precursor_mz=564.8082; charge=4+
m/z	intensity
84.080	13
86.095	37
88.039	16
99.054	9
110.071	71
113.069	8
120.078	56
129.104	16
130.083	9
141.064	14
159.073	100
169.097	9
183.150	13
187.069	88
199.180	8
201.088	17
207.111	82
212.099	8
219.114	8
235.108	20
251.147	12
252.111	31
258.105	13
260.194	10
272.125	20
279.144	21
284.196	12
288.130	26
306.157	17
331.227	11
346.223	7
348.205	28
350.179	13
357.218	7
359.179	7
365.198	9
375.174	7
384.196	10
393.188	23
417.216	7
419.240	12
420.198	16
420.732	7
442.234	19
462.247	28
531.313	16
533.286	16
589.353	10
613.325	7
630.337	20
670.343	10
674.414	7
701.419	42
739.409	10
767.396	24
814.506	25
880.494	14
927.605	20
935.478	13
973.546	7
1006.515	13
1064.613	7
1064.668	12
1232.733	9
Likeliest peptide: DAASFAPLHNPAHLIGIAEALK (0.90)
Calculated mass: 2255.2063 Da | Explained intensity: 74% | Cleavages seen: 10 of 21 | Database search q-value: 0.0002 | Order not shown by the fragments: D1-A2, S4-N10, P11-A12, G16-I17, A18-E19, L21-K22
Annotated peaks: 159.07 (a2) | 187.07 (b2) | 207.11 (SF-CO internal) | 110.07 (imm. H) | 120.08 (imm. F) | 701.42 (y7) | 86.10 (imm. L/I) | 252.11 (HN internal) | 462.25 (PLHN internal) | 348.21 (PLH internal) | 814.51 (y8) | 235.11 (SF internal) | 630.34 (PLHNPA internal) | 272.13 (AEA internal) | 927.61 (y9) | 306.16 (PAH internal) | 201.09 (AE internal) | 531.31 (y5) | 88.04 (a1) | 129.10 (y1-H2O) | 420.20 (HNPA internal) | 84.08 (imm. K-NH3) | 258.11 (b3) | 1064.67 (y10) | 251.15 (LH internal) | 284.20 (LIG internal) | 419.24 (APLH internal) | 331.23 (y3) | 260.19 (y2) | 589.35 (PAHLIG internal) | 130.08 (y1-NH3) | 169.10 (AP internal) | 365.20 (LHN internal) | 1232.73 (y12) | 212.10 (NP internal) | 219.11 (FA internal)

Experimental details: Phosphoproteomic-style LC-MS/MS runs of what is probably Klebsiella pneumoniae, with peptides enriched by hydroxy acid-modified metal oxide chromatography (HAMMOC). Runs include enriched samples, a precipitate fraction and a magA-labelled sample set, each in duplicate. Protease used: trypsin.